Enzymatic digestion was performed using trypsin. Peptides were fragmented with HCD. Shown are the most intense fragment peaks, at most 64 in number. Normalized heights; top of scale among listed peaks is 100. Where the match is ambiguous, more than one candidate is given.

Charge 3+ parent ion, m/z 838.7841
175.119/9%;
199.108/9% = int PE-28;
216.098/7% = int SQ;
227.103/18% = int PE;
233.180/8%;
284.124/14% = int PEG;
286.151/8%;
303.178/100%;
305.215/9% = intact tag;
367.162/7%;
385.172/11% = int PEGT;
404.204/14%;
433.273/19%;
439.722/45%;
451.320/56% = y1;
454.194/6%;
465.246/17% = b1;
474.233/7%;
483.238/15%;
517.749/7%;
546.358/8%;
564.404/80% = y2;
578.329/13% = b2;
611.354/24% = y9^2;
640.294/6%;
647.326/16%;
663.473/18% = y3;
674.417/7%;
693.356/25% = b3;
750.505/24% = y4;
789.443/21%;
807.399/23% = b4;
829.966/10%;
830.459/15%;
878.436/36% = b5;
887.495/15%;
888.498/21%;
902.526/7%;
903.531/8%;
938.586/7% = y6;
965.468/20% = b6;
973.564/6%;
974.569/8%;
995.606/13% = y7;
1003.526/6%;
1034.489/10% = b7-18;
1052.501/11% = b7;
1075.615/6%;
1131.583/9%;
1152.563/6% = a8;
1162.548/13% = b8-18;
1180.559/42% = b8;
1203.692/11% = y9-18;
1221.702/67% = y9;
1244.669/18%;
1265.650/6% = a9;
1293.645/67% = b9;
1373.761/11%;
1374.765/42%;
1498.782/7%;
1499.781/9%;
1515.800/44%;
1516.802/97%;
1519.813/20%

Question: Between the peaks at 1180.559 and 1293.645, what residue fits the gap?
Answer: The gap equals 113.086 and corresponds to leucine or isoleucine (L/I), which has a residue mass of 113.084.

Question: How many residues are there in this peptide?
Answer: Length: 18 residues.

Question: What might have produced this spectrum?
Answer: [TMTpro]-C[Carbamidomethyl]LDNASSQLPEGTSSVLK[TMTpro]
P(correct): 99%

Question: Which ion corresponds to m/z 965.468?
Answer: The signal at m/z 965.468 corresponds to b6, namely the first 6 residues (CLDNAS), charge 1+.

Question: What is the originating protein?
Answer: FRY like transcription coactivator (Fryl, F8VQ05), residues 2553 to 2570.

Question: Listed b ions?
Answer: b1, b2, b3, b4, b5, b6, b7, b8 and b9.